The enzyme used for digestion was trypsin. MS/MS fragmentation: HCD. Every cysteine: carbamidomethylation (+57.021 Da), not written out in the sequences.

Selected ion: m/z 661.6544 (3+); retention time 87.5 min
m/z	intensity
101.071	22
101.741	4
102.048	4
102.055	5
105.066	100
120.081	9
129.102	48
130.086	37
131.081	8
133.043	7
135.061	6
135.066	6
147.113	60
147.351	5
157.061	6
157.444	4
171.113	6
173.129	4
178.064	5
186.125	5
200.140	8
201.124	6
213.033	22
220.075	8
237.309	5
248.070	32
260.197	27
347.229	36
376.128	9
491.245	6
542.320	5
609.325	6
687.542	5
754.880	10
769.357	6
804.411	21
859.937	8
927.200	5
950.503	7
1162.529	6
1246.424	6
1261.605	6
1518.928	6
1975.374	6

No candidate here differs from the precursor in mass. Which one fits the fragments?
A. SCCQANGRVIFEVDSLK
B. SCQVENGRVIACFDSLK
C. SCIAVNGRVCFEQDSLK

B fits best.

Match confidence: very high, 99%
Matched peaks:
147.113: y1
129.102: y1-H2O
130.086: y1-NH3
347.229: y3
248.070: b2
260.197: y2
101.071: imm Q
804.411: y14²⁺
754.880: y13²⁺
120.081: imm F
376.128: b3
220.075: a2
859.937: y15-NH3²⁺
133.043: imm C(cam)
201.124: SL internal
769.357: y6
609.325: y5
102.055: imm E
173.129: SL-CO internal